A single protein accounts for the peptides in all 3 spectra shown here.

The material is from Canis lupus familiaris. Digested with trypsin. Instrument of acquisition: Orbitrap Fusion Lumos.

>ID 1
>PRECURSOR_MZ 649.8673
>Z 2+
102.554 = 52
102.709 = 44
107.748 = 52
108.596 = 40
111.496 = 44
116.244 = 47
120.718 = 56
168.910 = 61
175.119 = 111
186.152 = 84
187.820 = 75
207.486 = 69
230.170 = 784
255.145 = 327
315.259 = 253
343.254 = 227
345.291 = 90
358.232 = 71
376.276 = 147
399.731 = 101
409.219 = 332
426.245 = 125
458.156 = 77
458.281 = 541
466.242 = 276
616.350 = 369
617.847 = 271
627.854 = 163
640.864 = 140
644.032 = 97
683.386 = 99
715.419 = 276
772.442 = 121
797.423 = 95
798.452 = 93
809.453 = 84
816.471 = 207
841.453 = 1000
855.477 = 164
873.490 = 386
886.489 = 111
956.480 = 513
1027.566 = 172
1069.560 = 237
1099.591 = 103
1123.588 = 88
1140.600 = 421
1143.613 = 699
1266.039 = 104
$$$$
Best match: [TMT6plex]-LDGTVTGPGPR [high]
Matched peaks: y1 (175.119); y4 (426.245); y7 (683.386); y9 (841.453); y10 (956.480); b1 (343.254); b2 (458.281); b4 (616.350); b5 (715.419); b6 (816.471); b7 (873.490); b9 (1027.566); y2-NH3 (255.145); y4-NH3 (409.219); y5-NH3 (466.242); b6-H2O (798.452); b7-H2O (855.477); a1 (315.259); precursor-H2O^2 (640.864); intact tag (230.170)

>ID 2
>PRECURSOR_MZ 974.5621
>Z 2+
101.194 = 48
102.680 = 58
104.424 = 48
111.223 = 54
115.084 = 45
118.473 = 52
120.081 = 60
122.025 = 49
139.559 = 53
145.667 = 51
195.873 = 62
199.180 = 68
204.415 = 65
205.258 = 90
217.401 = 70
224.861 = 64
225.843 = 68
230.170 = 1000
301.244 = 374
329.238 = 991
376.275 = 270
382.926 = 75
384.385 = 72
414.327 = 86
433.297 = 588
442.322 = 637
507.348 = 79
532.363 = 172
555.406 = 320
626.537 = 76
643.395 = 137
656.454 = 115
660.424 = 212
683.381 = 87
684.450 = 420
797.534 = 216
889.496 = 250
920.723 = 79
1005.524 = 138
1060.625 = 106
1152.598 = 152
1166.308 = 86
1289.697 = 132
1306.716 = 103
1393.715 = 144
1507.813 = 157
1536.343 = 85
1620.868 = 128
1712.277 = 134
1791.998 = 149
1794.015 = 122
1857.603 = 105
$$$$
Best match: [TMT6plex]-VIIELFDNDQVGK[TMT6plex] [high]
Matched peaks: y1 (376.275); y2 (433.297); y3 (532.363); y4 (660.424); y6 (889.496); y10 (1393.715); b1 (329.238); b2 (442.322); b3 (555.406); b4 (684.450); b5 (797.534); y4-NH3 (643.395); a1 (301.244); a2 (414.327); a4 (656.454); F immonium (120.081); intact tag (230.170)

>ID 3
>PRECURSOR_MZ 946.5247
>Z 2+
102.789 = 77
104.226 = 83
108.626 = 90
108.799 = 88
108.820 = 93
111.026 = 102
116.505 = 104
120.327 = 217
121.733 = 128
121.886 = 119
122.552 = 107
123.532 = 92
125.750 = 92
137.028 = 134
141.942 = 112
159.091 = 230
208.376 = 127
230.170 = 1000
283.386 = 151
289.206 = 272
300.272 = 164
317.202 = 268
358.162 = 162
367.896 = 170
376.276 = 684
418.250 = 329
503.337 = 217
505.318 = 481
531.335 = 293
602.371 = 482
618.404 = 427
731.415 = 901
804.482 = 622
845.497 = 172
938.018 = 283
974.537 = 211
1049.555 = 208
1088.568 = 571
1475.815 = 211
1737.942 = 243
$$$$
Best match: [TMT6plex]-STLAEIEDWLEK[TMT6plex] [high]
Matched peaks: y1 (376.276); y2 (505.318); y3 (618.404); y4 (804.482); b1 (317.202); b2 (418.250); b3 (531.335); b4 (602.371); b5 (731.415); b8 (1088.568); a1 (289.206); a3 (503.337); precursor-NH3^2 (938.018); internal IED (358.162); W immonium (159.091); intact tag (230.170)

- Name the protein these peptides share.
  Myoferlin (MYOF, A0A8C0N0J5).